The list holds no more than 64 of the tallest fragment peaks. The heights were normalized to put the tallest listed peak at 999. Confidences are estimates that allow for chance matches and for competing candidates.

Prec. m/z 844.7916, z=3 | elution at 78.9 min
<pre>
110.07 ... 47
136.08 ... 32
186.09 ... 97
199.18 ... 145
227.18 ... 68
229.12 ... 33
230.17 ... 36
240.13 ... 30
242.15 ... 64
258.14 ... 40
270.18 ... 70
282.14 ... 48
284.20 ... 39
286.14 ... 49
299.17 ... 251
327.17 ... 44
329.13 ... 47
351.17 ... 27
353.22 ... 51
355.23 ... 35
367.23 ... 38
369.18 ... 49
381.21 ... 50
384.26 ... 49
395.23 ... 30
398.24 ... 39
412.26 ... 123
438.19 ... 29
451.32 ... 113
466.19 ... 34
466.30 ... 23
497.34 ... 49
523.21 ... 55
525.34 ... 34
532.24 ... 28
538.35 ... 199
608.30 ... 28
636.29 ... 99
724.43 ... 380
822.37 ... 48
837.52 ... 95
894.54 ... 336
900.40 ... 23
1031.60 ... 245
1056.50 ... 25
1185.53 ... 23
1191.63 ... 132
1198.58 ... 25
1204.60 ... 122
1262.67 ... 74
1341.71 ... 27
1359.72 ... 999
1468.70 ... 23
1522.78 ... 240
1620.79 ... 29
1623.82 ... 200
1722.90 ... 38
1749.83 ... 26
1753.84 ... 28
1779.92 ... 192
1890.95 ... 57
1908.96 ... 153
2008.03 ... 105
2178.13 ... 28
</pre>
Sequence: ILQGLVEGVTYPAC(+57.02)HGIWSK(+304.21)
Estimated confidence: 0.99
Modified residues: carbamidomethylation on C14 and a TMTpro tag on K20; Share of listed intensity explained: 84%; Bonds covered: 18 of 19; Precursor neutral mass: 2531.353 Da; Order not fixed by the main ion series: none
Ions assigned:
mz,ion
110.07,Imm-H
136.08,Imm-Y
186.09,internal QG
199.18,a2
227.18,b2
229.12,internal VE
240.13,internal GVT-H2O
242.15,internal LQ
258.14,internal GVT
286.14,internal VEG
299.17,internal LQG
329.13,internal PAC(+57.02)
355.23,b3
384.26,a4
395.23,b4-NH3
398.24,internal QGLV
412.26,b4
451.32,y1
466.19,internal PAC(+57.02)H
497.34,a5
523.21,internal PAC(+57.02)HG
525.34,b5
538.35,y2
636.29,internal PAC(+57.02)HGI
724.43,y3
837.52,y4
894.54,y5
1031.60,y6
1191.63,y7
1262.67,y8
1341.71,y9-H2O
1359.72,y9
1522.78,y10
1623.82,y11
1722.90,y12
1779.92,y13
1890.95,y14-H2O
1908.96,y14
2008.03,y15
2178.13,y17

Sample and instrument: The origin of the sample is Rattus norvegicus. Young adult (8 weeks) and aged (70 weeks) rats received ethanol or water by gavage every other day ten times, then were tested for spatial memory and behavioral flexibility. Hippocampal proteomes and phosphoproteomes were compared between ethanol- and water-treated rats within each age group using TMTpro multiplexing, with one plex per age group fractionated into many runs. Sample conditions: material: hippocampus; time: young adult (8 weeks old at start); tmt mix: ethanol gavage and water gavage rats; fraction: 14. Digestion protease: trypsin. Instrument for these spectra: Q Exactive HF.